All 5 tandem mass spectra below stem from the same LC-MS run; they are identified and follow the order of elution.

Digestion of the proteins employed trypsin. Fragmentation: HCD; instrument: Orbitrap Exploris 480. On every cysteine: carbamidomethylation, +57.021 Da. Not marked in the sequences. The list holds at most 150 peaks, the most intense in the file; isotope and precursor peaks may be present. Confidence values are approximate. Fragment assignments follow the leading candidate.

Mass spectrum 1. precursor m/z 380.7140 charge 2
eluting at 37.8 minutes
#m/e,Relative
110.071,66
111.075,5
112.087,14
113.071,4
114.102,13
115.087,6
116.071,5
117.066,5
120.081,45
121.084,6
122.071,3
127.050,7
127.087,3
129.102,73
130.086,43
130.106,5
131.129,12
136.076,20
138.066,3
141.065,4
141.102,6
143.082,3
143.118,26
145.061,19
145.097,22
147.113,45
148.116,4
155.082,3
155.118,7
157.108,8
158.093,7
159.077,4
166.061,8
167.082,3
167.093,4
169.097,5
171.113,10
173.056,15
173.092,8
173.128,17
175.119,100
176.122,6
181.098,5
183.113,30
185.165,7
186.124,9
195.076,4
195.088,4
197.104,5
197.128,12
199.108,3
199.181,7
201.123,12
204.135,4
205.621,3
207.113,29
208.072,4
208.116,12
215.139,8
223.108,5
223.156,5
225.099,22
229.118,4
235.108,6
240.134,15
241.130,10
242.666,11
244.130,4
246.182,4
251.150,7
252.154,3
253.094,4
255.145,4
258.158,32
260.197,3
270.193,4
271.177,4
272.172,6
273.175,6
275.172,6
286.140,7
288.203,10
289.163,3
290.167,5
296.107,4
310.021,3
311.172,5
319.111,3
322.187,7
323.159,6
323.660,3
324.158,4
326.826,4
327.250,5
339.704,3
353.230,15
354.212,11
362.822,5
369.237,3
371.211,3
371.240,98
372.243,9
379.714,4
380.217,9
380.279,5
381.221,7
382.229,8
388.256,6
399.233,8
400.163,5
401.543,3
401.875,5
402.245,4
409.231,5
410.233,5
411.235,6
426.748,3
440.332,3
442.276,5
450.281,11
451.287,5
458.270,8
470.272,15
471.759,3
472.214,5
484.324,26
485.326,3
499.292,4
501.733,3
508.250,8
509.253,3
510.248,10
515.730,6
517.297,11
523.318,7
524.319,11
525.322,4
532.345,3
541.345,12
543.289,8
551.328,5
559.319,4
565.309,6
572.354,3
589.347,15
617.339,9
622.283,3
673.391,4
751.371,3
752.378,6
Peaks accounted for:
117.066: a2
127.050: b2-H2O
129.102: y1-H2O
130.086: y1-NH3
130.106: y1-H2O 13C
145.061: b2
147.113: y1
148.116: y1 13C
186.124: y2-H2O
204.135: y2
244.130: b3
275.172: y3
388.256: y4
499.292: y5-H2O
517.297: y5
673.391: y7
Putative peptide: SGVEIAGK (prob. 0.90)
Molecular formula: C32H57N9O12; Precursor mass error: +1.0 ppm; Intensity explained: 16%

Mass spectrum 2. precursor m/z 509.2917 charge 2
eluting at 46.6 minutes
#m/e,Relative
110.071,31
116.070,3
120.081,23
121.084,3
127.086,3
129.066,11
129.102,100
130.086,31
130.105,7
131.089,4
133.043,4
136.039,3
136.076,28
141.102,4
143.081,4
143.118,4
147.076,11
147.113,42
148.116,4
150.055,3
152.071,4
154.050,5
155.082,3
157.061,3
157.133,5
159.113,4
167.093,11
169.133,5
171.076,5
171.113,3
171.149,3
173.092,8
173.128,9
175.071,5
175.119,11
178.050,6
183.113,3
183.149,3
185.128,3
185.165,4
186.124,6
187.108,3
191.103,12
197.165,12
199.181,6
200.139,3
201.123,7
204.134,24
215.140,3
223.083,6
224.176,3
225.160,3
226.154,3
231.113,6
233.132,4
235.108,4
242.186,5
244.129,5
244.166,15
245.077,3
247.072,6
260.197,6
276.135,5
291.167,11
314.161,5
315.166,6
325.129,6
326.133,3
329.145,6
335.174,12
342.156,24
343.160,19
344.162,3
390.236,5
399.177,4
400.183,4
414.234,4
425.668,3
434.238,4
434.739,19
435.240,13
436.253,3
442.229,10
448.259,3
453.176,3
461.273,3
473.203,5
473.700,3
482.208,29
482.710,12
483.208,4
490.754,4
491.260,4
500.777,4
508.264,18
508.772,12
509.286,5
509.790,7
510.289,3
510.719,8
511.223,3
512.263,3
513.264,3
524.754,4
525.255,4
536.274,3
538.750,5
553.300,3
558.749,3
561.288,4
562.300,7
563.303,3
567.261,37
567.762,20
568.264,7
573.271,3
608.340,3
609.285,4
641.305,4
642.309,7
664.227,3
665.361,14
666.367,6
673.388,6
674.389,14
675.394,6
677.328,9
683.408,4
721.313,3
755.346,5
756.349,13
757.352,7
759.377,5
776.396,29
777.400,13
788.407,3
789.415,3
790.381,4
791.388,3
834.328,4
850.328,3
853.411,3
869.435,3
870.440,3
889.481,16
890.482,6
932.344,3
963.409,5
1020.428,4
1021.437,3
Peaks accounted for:
129.102: y1-H2O
130.086: y1-NH3
130.105: y1-H2O 13C
131.089: y1-NH3 13C
147.113: y1
148.116: y1 13C
186.124: y2-H2O
187.108: y2-NH3
204.134: y2
224.176: b2-H2O
225.160: b2-NH3
242.186: b2
329.145: internal VDN
335.174: y3
343.160: internal DNL
344.162: internal DNL 13C
442.229: internal IVDN
448.259: y4
500.777: parent-NH3++
553.300: b5-NH3
562.300: y5
563.303: y5 13C
677.328: y6
683.408: b6
759.377: y7-NH3
776.396: y7
777.400: y7 13C
889.481: y8
890.482: y8 13C
Putative peptide: KIVDNLMGK (prob. 0.99)
Molecular formula: C44H80N12O13S; Precursor mass error: -0.0 ppm; Intensity explained: 32%

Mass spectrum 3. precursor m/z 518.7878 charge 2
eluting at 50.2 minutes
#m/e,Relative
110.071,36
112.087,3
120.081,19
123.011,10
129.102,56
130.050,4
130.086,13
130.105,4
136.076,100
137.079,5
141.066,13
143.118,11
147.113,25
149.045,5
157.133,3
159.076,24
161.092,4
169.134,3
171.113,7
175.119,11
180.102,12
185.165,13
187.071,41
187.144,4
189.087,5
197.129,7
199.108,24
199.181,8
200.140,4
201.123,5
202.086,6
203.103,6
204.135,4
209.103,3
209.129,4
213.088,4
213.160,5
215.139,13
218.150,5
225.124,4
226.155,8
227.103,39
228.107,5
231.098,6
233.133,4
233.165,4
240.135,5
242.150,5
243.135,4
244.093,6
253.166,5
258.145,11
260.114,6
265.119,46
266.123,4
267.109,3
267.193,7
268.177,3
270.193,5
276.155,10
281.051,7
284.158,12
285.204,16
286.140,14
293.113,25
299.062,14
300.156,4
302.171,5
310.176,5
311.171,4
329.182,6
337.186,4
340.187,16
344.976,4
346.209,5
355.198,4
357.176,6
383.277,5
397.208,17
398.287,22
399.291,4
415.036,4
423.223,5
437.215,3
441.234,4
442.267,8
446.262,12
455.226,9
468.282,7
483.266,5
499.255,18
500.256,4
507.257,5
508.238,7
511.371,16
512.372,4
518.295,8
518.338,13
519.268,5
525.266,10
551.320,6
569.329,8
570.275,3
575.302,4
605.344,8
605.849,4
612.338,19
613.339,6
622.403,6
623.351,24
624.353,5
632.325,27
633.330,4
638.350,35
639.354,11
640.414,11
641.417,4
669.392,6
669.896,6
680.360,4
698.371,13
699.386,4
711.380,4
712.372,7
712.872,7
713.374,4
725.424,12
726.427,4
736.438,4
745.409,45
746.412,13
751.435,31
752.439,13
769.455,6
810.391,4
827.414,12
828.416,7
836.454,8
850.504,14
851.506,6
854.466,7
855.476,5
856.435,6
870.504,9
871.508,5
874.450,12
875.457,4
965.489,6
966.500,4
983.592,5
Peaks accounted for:
129.102: y1-H2O
130.086: y1-NH3
130.105: y1-H2O 13C
136.076: immonium Y
137.079: immonium Y 13C
147.113: y1
159.076: a2
187.071: b2
258.145: a3
286.140: b3
310.176: y2
311.171: internal LQS-H2O
329.182: internal LQS
397.208: y3
442.267: internal ILQS
507.257: y4-H2O
508.238: y4-NH3
525.266: y4
638.350: y5
639.354: y5 13C
751.435: y6
752.439: y6 13C
850.504: y7
851.506: y7 13C
Putative peptide: GEVILQSYK (prob. 0.99)
Molecular formula: C47H77N11O15; Precursor mass error: +1.0 ppm; Intensity explained: 30%
Another precursor seems to contribute: YELGEGIEK (2+), giving y2 276.155, b2 293.113, y4 446.262, y5 575.302, y6 632.325, y7 745.409, y8 874.450

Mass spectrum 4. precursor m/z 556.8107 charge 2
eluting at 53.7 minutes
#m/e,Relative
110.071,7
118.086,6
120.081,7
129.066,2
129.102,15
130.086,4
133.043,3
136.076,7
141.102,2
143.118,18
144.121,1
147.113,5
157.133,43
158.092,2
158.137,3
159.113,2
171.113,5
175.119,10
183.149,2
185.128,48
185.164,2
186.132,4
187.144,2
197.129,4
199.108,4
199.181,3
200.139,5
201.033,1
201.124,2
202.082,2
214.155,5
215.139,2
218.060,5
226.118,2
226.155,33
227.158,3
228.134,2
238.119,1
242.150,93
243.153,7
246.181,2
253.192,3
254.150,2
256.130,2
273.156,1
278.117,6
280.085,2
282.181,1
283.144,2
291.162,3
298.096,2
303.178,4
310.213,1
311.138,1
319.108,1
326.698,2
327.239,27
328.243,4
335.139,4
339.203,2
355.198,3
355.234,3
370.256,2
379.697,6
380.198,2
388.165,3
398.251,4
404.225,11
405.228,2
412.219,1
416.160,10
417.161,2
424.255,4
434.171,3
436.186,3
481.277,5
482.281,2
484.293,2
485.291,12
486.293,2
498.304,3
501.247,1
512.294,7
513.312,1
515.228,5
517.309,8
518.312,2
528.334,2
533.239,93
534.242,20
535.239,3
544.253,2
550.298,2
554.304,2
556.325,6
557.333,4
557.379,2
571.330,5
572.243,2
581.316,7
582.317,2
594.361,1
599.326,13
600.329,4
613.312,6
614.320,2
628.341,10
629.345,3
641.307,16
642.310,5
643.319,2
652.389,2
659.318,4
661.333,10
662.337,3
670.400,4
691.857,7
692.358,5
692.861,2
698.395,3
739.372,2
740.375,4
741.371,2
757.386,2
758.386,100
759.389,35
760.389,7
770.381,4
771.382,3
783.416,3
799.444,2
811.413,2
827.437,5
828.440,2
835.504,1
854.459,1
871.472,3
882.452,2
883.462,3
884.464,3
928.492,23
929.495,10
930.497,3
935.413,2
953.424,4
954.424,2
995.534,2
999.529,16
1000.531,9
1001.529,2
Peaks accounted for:
118.086: y1
129.066: internal AG
133.043: immonium C(cam)
143.118: internal GL-CO
144.121: internal GL-CO 13C
157.133: a2
158.137: a2 13C
171.113: internal GL
185.128: b2
186.132: b2 13C
199.108: internal PT
214.155: a3
218.060: internal GC
226.155: internal PK
227.158: internal PK 13C
238.119: internal PTG-H2O
242.150: b3
243.153: b3 13C
256.130: internal PTG
278.117: y2
282.181: b6-NH3++
319.108: internal TGC
327.239: a4
328.243: a4 13C
335.139: y3
339.203: internal AGLP
355.234: b4
379.697: y7++
380.198: y7++ 13C
416.160: internal PTGC
417.161: internal PTGC 13C
424.255: internal PKPT
436.186: y4
481.277: internal PKPTG
482.281: internal PKPTG 13C
515.228: y5-H2O
533.239: y5
534.242: y5 13C
641.307: internal PKPTGC
642.310: internal PKPTGC 13C
643.319: internal PKPTGC 13C2
661.333: y6
662.337: y6 13C
740.375: y7-H2O
758.386: y7
759.389: y7 13C
760.389: y7 13C2
835.504: b9
871.472: y8
928.492: y9
929.495: y9 13C
930.497: y9 13C2
995.534: b10
999.529: y10
1000.531: y10 13C
1001.529: y10 13C2
Putative peptide: IAGLPKPTGCV (prob. 0.99)
Molecular formula: C49H85N13O14S; Precursor mass error: +0.8 ppm; Intensity explained: 69%

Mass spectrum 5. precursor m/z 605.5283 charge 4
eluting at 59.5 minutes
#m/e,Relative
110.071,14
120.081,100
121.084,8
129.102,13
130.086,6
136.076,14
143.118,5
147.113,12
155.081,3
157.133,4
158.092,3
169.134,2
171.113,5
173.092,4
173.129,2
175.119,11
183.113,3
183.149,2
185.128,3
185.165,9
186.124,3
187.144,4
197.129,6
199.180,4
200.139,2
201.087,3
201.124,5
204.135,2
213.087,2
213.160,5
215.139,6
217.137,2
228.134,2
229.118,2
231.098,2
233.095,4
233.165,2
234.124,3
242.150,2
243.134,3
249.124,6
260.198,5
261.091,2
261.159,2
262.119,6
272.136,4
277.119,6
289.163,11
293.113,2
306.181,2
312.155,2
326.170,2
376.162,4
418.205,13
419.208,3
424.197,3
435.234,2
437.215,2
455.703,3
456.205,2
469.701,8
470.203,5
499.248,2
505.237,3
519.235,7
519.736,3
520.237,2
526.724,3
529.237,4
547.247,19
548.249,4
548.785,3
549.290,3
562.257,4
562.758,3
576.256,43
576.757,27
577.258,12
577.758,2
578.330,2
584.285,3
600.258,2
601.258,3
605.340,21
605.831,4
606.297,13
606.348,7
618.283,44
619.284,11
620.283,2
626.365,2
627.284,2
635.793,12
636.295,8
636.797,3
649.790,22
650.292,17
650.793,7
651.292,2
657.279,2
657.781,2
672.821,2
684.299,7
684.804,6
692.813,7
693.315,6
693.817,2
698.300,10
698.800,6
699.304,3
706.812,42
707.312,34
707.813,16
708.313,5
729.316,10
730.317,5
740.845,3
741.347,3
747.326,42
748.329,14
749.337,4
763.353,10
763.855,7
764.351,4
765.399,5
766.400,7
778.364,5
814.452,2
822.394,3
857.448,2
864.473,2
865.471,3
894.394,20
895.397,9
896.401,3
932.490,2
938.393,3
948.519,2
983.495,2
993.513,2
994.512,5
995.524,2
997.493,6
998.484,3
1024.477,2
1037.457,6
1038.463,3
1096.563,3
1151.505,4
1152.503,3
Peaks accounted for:
110.071: immonium H
120.081: immonium F
121.084: immonium F 13C
143.118: a2
158.092: y1-NH3
171.113: b2
173.092: internal AE-CO
175.119: y1
200.139: internal NI-CO
201.087: internal AE
228.134: internal NI
233.165: internal IF-CO
234.124: internal NF-CO
249.124: internal FE-CO
261.159: internal IF
262.119: internal NF
272.136: y2-NH3
277.119: internal FE
289.163: y2
376.162: internal NFN
418.205: y3
419.208: y3 13C
437.215: b4
469.701: b8++
470.203: b8++ 13C
519.235: b9++
519.736: b9++ 13C
520.237: b9++ 13C2
529.237: y4-H2O
547.247: y4
548.249: y4 13C
576.256: b10++
576.757: b10++ 13C
577.258: b10++ 13C2
577.758: b10++ 13C3
584.285: b5
601.258: y5-NH3
618.283: y5
619.284: y5 13C
620.283: y5 13C2
649.790: b11++
650.292: b11++ 13C
650.793: b11++ 13C2
651.292: b11++ 13C3
698.300: b12-NH3++
698.800: b12-NH3++ 13C
699.304: b12-NH3++ 13C2
706.812: b12++
707.312: b12++ 13C
707.813: b12++ 13C2
708.313: b12++ 13C3
729.316: y6-H2O
730.317: y6-H2O 13C
747.326: y6
748.329: y6 13C
749.337: y6 13C2
763.353: b13++
763.855: b13++ 13C
764.351: b13++ 13C2
778.364: b7
894.394: y7
895.397: y7 13C
896.401: y7 13C2
938.393: b8
1037.457: b9
1038.463: b9 13C
1151.505: b10
1152.503: b10 13C
Putative peptide: VAEHFGHCVNFNIFEAEENR (prob. 0.99)
Molecular formula: C106H151N31O33S; Precursor mass error: +1.2 ppm; Intensity explained: 68%